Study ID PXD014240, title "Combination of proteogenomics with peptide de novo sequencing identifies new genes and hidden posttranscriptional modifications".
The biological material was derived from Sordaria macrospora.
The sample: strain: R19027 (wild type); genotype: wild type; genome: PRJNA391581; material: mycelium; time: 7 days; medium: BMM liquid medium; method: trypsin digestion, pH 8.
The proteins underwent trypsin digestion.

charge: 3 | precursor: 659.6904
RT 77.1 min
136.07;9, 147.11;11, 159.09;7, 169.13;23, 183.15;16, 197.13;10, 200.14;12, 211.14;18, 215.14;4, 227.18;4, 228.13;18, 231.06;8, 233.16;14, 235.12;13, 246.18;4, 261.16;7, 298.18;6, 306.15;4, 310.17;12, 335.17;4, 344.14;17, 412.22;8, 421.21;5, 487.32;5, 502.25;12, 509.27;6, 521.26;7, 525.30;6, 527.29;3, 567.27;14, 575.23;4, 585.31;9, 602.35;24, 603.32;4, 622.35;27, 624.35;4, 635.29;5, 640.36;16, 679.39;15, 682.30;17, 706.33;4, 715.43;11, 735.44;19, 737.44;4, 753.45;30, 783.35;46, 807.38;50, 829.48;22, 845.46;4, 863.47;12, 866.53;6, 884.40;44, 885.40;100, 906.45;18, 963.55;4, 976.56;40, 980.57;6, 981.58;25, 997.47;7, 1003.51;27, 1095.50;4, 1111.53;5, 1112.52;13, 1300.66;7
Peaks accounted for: 136.07 = immonium Y; 147.11 = y1; 183.15 = a2; 211.14 = b2; 298.18 = internal-PIS; 310.17 = y2; 421.21 = y3-NH3; 567.27 = y4; 622.35 = b7-H2O; 640.36 = b7; 682.30 = y5; 735.44 = b8-H2O; 753.45 = b8; 783.35 = y6; 866.53 = b9; 884.40 = y7; 963.55 = b10-NH3; 980.57 = b10; 997.47 = y8; 1111.53 = y9
Possible peptides:
* LPISAGTILNITTDEQYK 0.99
Modifications: none
Molecular formula: C88H145N21O30
Mass error: +1.4 ppm
Intensity explained: 35%
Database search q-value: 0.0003
Taxon: Sordaria macrospora
Peptide ends: one end was not made by the enzyme
Order taken from the database: L1-P2, I3-T7, E15-Q16